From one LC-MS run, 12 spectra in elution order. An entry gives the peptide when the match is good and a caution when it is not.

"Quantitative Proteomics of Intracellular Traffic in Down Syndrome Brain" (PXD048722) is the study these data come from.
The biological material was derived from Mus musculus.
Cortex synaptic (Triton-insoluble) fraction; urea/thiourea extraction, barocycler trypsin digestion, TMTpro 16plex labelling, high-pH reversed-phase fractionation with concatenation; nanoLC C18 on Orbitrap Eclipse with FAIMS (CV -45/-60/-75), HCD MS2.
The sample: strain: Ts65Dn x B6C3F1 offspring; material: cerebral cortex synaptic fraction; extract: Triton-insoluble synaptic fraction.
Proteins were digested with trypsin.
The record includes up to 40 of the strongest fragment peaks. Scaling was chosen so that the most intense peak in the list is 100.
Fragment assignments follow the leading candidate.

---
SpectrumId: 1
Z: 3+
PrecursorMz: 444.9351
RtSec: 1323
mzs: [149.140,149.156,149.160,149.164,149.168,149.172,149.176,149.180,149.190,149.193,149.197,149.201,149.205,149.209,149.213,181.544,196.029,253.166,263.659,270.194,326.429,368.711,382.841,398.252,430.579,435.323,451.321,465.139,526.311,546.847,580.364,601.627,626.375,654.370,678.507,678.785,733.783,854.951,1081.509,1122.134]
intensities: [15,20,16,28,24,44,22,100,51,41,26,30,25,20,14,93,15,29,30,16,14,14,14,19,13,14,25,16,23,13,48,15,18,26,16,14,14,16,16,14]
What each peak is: y1 +K(+304.21) (451.321), y2 +E (580.364), b2 +LR (270.194), b3 +Q (398.252), b4 +Q (526.311), b4++ (263.659), b5 +Q (654.370), b2-NH3 (253.166), b6-NH3++ (368.711), a5 (626.375)
Peptide call: LRQQQVEK(+304.21) [high]
Mods: a TMTpro tag on K8
Formula: C51[13C]7H102N16[15N]2O17
Order taken from the database: L1-R2

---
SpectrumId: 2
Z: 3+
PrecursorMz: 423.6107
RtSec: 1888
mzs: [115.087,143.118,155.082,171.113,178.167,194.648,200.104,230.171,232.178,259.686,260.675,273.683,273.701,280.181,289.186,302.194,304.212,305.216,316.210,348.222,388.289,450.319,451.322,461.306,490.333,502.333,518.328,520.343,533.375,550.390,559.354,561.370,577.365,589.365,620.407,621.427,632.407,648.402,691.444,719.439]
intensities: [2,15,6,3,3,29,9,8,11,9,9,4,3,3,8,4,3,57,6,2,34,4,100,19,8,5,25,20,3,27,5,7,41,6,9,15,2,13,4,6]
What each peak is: y1 +K(+304.21) (451.322), y2 +V (550.390), y3 +A (621.427), b2 +SK(+304.21) (520.343), b2++ (260.675), b3 +G (577.365), b3++ (289.186), b4 +A (648.402), b5 +A (719.439), b2-H2O (502.333), b3-H2O (559.354), b3-H2O++ (280.181), a4 (620.407), a5 (691.444), AV-CO internal (143.118), AV internal (171.113), GAA internal (200.104), K(+304.21)G internal (490.333), K(+304.21)GA internal (561.370), K(+304.21)GAA internal (632.407), whole tag (305.216)
Peptide call: SK(+304.21)GAAVK(+304.21) [fairly high]
Mods: a TMTpro tag on K2 and a TMTpro tag on K7
Formula: C44[13C]14H103N11[15N]4O15
Order taken from the database: S1-K2

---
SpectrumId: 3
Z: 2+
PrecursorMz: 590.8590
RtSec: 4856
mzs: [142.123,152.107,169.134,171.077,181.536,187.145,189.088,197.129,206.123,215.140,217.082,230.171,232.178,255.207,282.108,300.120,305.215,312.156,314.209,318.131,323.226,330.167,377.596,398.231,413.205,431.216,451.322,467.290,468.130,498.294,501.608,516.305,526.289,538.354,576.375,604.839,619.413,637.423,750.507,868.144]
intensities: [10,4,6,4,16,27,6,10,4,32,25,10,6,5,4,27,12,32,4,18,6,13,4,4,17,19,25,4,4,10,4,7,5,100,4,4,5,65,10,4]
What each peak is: y1 +K(+304.21) (451.322), y2 +S (538.354), y3 +V (637.423), y4 +L (750.507), b2 +LT (215.140), b3 +D (330.167), b4 +T (431.216), y3-H2O (619.413), b2-H2O (197.129), b3-H2O (312.156), b4-H2O (413.205), b5-H2O (526.289), a2 (187.145), TD-CO internal (189.088), TD internal (217.082), TDT-H2O internal (300.120), TLV internal (314.209), TDT internal (318.131), whole tag (305.215)
Peptide call: LTDTLVSK(+304.21) [high]
Mods: a TMTpro tag on K8
Formula: C46[13C]7H94N10[15N]2O17
Order taken from the database: L1-T2

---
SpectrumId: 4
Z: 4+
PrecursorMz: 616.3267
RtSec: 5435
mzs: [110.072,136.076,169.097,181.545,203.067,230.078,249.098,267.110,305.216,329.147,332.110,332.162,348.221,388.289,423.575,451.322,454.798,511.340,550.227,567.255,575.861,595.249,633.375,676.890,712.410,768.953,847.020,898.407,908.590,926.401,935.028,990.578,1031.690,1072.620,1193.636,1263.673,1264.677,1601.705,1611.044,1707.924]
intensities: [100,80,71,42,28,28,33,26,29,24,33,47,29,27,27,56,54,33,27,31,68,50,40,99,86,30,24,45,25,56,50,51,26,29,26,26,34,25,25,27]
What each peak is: y1 +K(+304.21) (451.322), y5 (908.590), y5++ (454.798), y6++ +I (511.340), y7++ +E (575.861), y8++ +D (633.375), y9++ +S (676.890), y10++ +A (712.410), y11++ +L (768.953), b3 +VND (329.147), b5 +EH (595.249), b8 +PAY (926.401), a5 (567.255), a8 (898.407), PA internal (169.097), SD internal (203.067), ND internal (230.078), EH-H2O internal (249.098), EH internal (267.110), SDE internal (332.110), PAY internal (332.162), immonium H (110.072), immonium Y (136.076), whole tag (305.216)
Peptide call: VNDEHPAYLASDEITTVRK(+304.21) [high]
Mods: a TMTpro tag on K19
Formula: C101[13C]7H173N27[15N]2O36
Order taken from the database: V1-D3, E4-H5, P6-Y8, T15-R18

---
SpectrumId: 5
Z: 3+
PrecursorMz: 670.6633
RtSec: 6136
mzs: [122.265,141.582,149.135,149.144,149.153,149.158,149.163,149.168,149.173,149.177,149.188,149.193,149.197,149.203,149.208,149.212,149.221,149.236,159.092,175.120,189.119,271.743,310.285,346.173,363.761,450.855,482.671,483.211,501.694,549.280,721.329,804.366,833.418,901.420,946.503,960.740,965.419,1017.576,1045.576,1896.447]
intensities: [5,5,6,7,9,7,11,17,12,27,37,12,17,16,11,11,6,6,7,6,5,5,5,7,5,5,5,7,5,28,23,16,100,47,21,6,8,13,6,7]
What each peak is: y1 +R (175.120), y4 +WTS (549.280), y6 +GD (721.329), y8 +PM(+15.99) (965.419), y8++ (483.211), b7 (833.418), b8 +L (946.503), b9 +V (1045.576), y3-NH3 (346.173), y7-CH4SO (804.366), y8-CH4SO (901.420), a9 (1017.576), immonium W (159.092)
Peptide call: LYRTSPDLVPM(+15.99)GDWTSR [fairly high]
Mods: oxidation on M11
Formula: C88H136N24O28S
Order taken from the database: L1-D7, P10-M11, G12-D13, W14-S16

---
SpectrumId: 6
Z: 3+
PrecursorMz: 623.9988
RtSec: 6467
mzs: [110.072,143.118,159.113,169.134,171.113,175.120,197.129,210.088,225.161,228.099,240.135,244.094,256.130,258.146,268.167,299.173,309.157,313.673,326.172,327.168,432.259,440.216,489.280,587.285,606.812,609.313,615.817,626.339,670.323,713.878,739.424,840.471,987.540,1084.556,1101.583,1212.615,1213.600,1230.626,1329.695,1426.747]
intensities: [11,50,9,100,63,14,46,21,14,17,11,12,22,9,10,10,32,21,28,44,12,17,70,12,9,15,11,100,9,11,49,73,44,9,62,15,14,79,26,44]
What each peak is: y1 +R (175.120), y4 +GLS (432.259), y5 +G (489.280), y6 +H (626.339), y6++ (313.673), y7 +I (739.424), y8 +T (840.471), y9 +F (987.540), y10 +N (1101.583), y11 +E (1230.626), y11++ (615.817), y12 +V (1329.695), y13 +P (1426.747), y13++ (713.878), b2 +VA (171.113), b3 +S (258.146), y6-NH3 (609.313), y10-NH3 (1084.556), y11-H2O (1212.615), y11-NH3 (1213.600), y11-H2O++ (606.812), b3-H2O (240.135), b4-H2O (327.168), a2 (143.118), VP-CO internal (169.134), VP internal (197.129), EN internal (244.094), PVE internal (326.172), PVEN internal (440.216), PVENF internal (587.285), immonium H (110.072)
Peptide call: VASSVPVENFTIHGGLSR [high]
Mods: none
Formula: C82H132N24O26
Order taken from the database: V1-A2, S4-V5, G15-S17

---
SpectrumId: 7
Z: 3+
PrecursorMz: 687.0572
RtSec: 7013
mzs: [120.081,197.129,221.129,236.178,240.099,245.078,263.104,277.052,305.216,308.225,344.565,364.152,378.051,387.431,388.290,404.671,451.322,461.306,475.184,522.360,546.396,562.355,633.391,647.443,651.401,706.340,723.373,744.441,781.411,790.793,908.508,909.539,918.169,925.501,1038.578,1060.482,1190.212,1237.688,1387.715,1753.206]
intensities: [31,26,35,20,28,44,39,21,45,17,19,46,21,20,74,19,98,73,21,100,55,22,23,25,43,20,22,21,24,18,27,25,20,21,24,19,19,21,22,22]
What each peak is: y1 +K(+304.21) (451.322), y2 +A (522.360), y3 +E (651.401), y5 +EQ (908.508), b2 +IK(+304.21) (546.396), b3 +T (647.443), b5 +FD (909.539), b6 +E (1038.578), y3-H2O (633.391), TFD internal (364.152), immonium F (120.081), whole tag (305.216)
Peptide call: IK(+304.21)TFDELEQEAK(+304.21) [high]
Mods: a TMTpro tag on K2 and a TMTpro tag on K12
Formula: C80[13C]14H153N17[15N]4O29
Order taken from the database: I1-K2, F4-D5, E8-Q9

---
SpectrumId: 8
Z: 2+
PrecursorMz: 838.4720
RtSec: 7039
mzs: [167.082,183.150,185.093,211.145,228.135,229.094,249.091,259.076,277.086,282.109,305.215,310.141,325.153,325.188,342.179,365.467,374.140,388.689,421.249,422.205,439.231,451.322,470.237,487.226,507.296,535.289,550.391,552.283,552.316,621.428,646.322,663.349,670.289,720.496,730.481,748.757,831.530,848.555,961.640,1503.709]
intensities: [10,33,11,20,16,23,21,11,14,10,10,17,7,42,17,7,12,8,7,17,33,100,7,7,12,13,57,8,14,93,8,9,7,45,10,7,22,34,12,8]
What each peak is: y1 +K(+304.21) (451.322), y2 +V (550.391), y3 +A (621.428), y4 +V (720.496), y5 +Q (848.555), y6 +L (961.640), b2 +M(+15.99)E (277.086), b3 +P (374.140), b4 +L (487.226), y5-NH3 (831.530), b2-H2O (259.076), b3-CH4SO (310.141), a2 (249.091), PL-CO internal (183.150), PL internal (211.145), LN internal (228.135), NN internal (229.094), PLN internal (325.188), LNN internal (342.179), PLNN internal (439.231), NNLQ internal (470.237), PLNNL internal (552.316), whole tag (305.215)
Peptide call: M(+15.99)EPLNNLQVAVK(+304.21) [high]
Mods: oxidation on M1 and a TMTpro tag on K12
Formula: C67[13C]7H127N17[15N]2O22S
Order taken from the database: M1-E2

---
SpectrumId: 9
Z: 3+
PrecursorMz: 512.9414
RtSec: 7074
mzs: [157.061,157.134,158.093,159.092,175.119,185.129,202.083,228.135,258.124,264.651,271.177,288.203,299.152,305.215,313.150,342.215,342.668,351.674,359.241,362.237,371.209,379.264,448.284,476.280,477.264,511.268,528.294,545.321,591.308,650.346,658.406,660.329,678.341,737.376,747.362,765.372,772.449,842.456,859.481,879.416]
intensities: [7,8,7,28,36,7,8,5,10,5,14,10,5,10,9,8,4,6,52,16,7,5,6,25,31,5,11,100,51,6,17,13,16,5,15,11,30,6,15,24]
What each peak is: y1 +R (175.119), y2 +L (288.203), y3 +A (359.241), y4 +W (545.321), y5 +I (658.406), y6 +N (772.449), y7 +S (859.481), b1 +(+304.21)-G (362.237), b2 +N (476.280), b3 +N(+0.98) (591.308), b4 +S (678.341), b5 +S (765.372), b6 +N (879.416), y1-NH3 (158.093), y2-NH3 (271.177), y3-NH3 (342.215), y4-NH3 (528.294), y4-NH3++ (264.651), y7-NH3 (842.456), b4-H2O (660.329), b5-H2O (747.362), a2 (448.284), a4 (650.346), a5 (737.376), AL-CO internal (157.134), AL internal (185.129), SN internal (202.083), NI internal (228.135), WA internal (258.124), IWA internal (371.209), immonium W (159.092), whole tag (305.215)
Peptide call: (+304.21)-GNN(+0.98)SSNIWALR [low]; alternatively (+304.21)-GN(+0.98)NSSNIWALR [low]
Too few site-determining ions to place the modification firmly.

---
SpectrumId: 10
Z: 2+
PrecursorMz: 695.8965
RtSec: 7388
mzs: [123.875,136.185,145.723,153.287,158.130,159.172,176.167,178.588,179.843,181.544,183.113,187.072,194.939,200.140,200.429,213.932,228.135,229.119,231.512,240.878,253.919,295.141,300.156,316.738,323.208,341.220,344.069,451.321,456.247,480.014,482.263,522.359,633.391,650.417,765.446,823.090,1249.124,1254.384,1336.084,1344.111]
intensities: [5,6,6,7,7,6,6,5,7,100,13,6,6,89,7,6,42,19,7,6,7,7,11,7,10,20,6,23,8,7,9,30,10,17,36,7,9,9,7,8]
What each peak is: y1 +K(+304.21) (451.321), y2 +A (522.359), y3 +Q (650.417), y4 +D (765.446), b2 +NL (228.135), b3 +L (341.220), b4 +D (456.247), y3-NH3 (633.391), b3-H2O (323.208), a2 (200.140), DA internal (187.072), LD internal (229.119), LDA internal (300.156)
Peptide call: NLLDAVDQAK(+304.21) [high]
Mods: a TMTpro tag on K10
Formula: C54[13C]7H104N14[15N]2O20
Order taken from the database: N1-L2, A5-V6

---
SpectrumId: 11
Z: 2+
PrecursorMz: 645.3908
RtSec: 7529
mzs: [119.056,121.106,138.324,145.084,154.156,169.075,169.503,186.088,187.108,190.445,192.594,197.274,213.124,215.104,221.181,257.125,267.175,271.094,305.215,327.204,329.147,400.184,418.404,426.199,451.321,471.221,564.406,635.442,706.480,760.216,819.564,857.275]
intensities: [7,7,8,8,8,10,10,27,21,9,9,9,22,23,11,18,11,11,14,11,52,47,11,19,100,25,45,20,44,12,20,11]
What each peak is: y1 +K(+304.21) (451.321), y2 +I (564.406), y3 +A (635.442), y4 +A (706.480), y5 +I (819.564), b2 +DV (215.104), b3 +N (329.147), b4 +A (400.184), b5 +A (471.221), a2 (187.108), NA internal (186.088), NAA internal (257.125), AAIA internal (327.204), whole tag (305.215)
Peptide call: DVNAAIAAIK(+304.21) [high]
Mods: a TMTpro tag on K10
Formula: C51[13C]7H101N13[15N]2O17
Order taken from the database: D1-V2

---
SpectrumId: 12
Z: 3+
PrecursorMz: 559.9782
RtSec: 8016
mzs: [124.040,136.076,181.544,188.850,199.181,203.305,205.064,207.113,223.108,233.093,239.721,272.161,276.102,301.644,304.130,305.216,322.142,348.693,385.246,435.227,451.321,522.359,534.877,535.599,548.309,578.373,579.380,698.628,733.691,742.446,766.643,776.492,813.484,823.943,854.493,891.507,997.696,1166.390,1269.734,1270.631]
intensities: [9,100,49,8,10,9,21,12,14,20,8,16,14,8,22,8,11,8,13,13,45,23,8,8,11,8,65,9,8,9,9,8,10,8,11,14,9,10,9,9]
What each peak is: y1 +K(+304.21) (451.321), y2 +A (522.359), y3 +G (579.380), y4 +Y (742.446), y5 +A (813.484), b3 +YSA (322.142), b4 +L (435.227), b5 +I (548.309), b2-H2O (233.093), b3-H2O (304.130), a2 (223.108), GM(+15.99) internal (205.064), SAL internal (272.161), GM(+15.99)A internal (276.102), SALI internal (385.246), immonium Y (136.076), whole tag (305.216)
Peptide call: YSALIIGM(+15.99)AYGAK(+304.21) [high]
Mods: oxidation on M8 and a TMTpro tag on K13
Formula: C71[13C]7H125N15[15N]2O21S
Order taken from the database: Y1-A3, I6-M8